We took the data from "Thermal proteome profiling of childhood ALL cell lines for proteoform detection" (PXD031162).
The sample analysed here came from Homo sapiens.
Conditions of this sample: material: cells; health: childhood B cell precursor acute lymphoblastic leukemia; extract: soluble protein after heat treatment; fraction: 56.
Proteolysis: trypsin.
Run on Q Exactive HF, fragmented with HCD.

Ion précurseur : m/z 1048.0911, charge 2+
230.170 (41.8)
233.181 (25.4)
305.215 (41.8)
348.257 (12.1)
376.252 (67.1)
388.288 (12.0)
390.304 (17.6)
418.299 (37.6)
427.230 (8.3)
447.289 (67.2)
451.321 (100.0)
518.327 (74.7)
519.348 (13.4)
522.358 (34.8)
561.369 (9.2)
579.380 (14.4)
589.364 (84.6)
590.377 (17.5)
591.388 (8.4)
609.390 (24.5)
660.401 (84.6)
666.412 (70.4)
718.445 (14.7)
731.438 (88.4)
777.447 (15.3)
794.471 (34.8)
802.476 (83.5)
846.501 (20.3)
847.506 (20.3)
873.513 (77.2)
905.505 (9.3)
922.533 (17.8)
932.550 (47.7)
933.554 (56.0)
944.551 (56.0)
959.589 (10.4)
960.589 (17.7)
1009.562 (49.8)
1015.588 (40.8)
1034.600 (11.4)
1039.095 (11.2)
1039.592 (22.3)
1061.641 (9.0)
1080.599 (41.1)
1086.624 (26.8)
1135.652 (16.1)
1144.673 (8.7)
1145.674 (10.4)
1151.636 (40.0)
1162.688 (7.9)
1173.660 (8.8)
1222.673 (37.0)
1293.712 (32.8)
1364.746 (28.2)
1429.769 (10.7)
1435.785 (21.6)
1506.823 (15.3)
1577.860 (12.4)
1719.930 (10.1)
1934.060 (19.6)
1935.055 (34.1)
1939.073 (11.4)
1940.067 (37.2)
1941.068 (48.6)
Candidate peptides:
#1 [+304.2071]-AAAAAAAAAAASQQGSAK[+304.2071] [99%]
Modifications: a TMTpro tag on the N-terminus and a TMTpro tag on K18 | Molecular formula: C76[13C]14H153N23[15N]4O29 | Precursor mass error: -0.1 ppm | Bonds covered: 17 of 17 | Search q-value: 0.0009 | Source protein: F-box-like/WD repeat-containing protein TBL1XR1 (TBL1XR1, Q9BZK7) | Residues: 108-125 | Neutral mass: 2094.168 Da | Peptide ends: one end was not made by the enzyme | Stretches of unproven order: none
Explained peaks:
intact tag	305.215
a1	348.257
b1	376.252
b2	447.289
y1	451.321
b3	518.327
y2	522.358
a4	561.369
b4	589.364
y3	609.390
b5	660.401
y4	666.412
b6	731.438
y5-NH3	777.447
y5	794.471
b7	802.476
b8	873.513
y6-NH3	905.505
y6	922.533
b9	944.551
y7	1009.562
b10	1015.588
precursor-H2O^2+	1039.095
precursor-H2O^2+ 13C	1039.592
y8	1080.599
b11	1086.624
y9	1151.636
b12	1173.660
y10	1222.673
y11	1293.712
y12	1364.746
b14	1429.769
y13	1435.785
y14	1506.823
y15	1577.860
y17	1719.930